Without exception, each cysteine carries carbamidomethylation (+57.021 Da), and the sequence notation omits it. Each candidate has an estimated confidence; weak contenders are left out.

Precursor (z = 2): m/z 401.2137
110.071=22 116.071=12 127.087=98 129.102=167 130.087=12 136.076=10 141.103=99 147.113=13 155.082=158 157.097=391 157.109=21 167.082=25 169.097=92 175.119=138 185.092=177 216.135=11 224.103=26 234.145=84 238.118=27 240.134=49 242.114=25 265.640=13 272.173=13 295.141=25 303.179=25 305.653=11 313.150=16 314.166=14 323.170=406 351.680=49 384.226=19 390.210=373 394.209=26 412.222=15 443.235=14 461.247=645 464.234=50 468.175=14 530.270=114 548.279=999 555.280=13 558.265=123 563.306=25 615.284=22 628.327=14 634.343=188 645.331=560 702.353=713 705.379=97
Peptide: VGPSASQR (prob. 99%)
Formula: C32H56N12O12
Calculated mass: 800.4141 Da
Precursor error: -1.5 ppm
Bond coverage: 7 of 7
Source protein: Ras-related protein Rab-2B (RAB2B, Q8WUD1)
Location: 197-204
Taxon: Homo sapiens
Neutral mass: 800.413 Da
Assignments:
ion	m/z
y1+	175.119
y2+	303.179
y3+	390.210
y4+	461.247
y5+	548.279
y6+	645.331
y6++	323.170
y7+	702.353
y7++	351.680
b2+	157.097
b5+	412.222
y1-H2O+	157.109
y4-H2O+	443.235
y5-H2O+	530.270
y5-H2O++	265.640
y6-H2O++	314.166
b5-H2O+	394.209
a2+	129.102
a5+	384.226
internal-GP-CO	127.087
internal-GP	155.082
internal-PS-H2O	167.082
internal-PS	185.092
internal-GPS-H2O	224.103
internal-GPS	242.114
internal-GPSA	313.150

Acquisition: Organism(s): Homo sapiens. Dissociation method: HCD.